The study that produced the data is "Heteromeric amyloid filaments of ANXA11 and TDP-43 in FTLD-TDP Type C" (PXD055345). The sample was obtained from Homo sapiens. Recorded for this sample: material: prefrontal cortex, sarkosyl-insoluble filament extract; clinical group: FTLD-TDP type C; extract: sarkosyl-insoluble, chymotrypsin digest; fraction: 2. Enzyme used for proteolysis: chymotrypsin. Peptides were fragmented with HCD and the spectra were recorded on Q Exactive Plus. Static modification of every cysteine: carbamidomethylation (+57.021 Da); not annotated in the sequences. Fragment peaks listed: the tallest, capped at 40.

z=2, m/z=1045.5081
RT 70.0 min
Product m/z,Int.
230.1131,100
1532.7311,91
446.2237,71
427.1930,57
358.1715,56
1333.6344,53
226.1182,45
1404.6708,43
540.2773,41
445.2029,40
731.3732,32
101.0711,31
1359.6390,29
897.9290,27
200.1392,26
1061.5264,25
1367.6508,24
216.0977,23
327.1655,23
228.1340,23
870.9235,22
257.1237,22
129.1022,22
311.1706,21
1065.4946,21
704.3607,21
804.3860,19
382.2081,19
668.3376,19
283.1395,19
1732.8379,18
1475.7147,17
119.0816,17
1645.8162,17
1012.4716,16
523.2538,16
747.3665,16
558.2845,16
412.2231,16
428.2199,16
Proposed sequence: TQQSIGAAGSQKEGPEGANLF, high
Modified residues: none
Elemental formula: C88H140N26O33
Share of listed intensity explained: 63%
Backbone bonds with an ion: 10 of 20
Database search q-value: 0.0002
Organism: Homo sapiens
Neutral mass: 2089.002 Da
Order taken from the database: T1-Q2, G9-Q11, K12-E13, P15-F21
Identified fragments:
101.0711: immonium Q
200.1392: int(NL-CO)
216.0977: int(QS)
228.1340: int(NL)
230.1131: b2
257.1237: int(QQ)
358.1715: b3
427.1930: b4-H2O
445.2029: b4
540.2773: b5-H2O
558.2845: b5
668.3376: b7-H2O
747.3665: y7
804.3860: y8
1012.4716: b11-NH3
1061.5264: y10
1333.6344: y13
1404.6708: y14
1475.7147: y15
1532.7311: y16
1645.8162: y17
1732.8379: y18